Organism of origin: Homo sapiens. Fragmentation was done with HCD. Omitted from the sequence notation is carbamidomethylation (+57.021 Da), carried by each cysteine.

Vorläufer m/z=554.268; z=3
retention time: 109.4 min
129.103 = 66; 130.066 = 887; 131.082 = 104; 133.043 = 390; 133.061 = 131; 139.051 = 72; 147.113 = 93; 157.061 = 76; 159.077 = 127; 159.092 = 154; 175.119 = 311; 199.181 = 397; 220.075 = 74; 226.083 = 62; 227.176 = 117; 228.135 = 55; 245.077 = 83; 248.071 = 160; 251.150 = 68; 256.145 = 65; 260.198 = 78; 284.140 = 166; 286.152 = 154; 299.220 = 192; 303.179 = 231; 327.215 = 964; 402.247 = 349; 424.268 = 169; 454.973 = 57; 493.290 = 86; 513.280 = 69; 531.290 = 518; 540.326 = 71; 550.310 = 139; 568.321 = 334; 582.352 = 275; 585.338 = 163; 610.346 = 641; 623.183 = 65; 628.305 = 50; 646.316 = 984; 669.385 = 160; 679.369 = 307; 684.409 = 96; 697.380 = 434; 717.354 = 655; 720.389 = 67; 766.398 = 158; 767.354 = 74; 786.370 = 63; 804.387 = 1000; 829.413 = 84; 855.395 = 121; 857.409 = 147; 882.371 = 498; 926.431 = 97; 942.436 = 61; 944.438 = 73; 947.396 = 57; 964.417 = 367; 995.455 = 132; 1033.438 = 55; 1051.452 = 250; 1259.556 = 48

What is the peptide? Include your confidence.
{"RGLPWSCSADEVQR": "99%"}

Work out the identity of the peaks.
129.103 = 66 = ?; 130.066 = 887 = ?; 131.082 = 104 = int SA-CO; 133.043 = 390 = Imm-C(cam); 133.061 = 131 = ?; 139.051 = 72 = ?; 147.113 = 93 = ?; 157.061 = 76 = ?; 159.077 = 127 = int SA; 159.092 = 154 = Imm-W; 175.119 = 311 = y_1; 199.181 = 397 = ?; 220.075 = 74 = int SC-CO; 226.083 = 62 = ?; 227.176 = 117 = ?; 228.135 = 55 = int VQ; 245.077 = 83 = int DE; 248.071 = 160 = int SC; 251.150 = 68 = ?; 256.145 = 65 = int PW-CO; 260.198 = 78 = ?; 284.140 = 166 = int PW; 286.152 = 154 = y_2-NH3; 299.220 = 192 = a_3; 303.179 = 231 = y_2; 327.215 = 964 = b_3; 402.247 = 349 = y_3; 424.268 = 169 = b_4; 454.973 = 57 = ?; 493.290 = 86 = ?; 513.280 = 69 = y_4-H2O; 531.290 = 518 = y_4; 540.326 = 71 = ?; 550.310 = 139 = ?; 568.321 = 334 = ?; 582.352 = 275 = a_5; 585.338 = 163 = ?; 610.346 = 641 = b_5; 623.183 = 65 = ?; 628.305 = 50 = y_5-H2O; 646.316 = 984 = y_5; 669.385 = 160 = a_6; 679.369 = 307 = b_6-H2O; 684.409 = 96 = ?; 697.380 = 434 = b_6; 717.354 = 655 = y_6; 720.389 = 67 = ?; 766.398 = 158 = ?; 767.354 = 74 = ?; 786.370 = 63 = y_7-H2O; 804.387 = 1000 = y_7; 829.413 = 84 = a_7; 855.395 = 121 = ?; 857.409 = 147 = b_7; 882.371 = 498 = ?; 926.431 = 97 = b_8-H2O; 942.436 = 61 = ?; 944.438 = 73 = b_8; 947.396 = 57 = y_8-NH3; 964.417 = 367 = y_8; 995.455 = 132 = ?; 1033.438 = 55 = y_9-H2O; 1051.452 = 250 = y_9; 1259.556 = 48 = b_11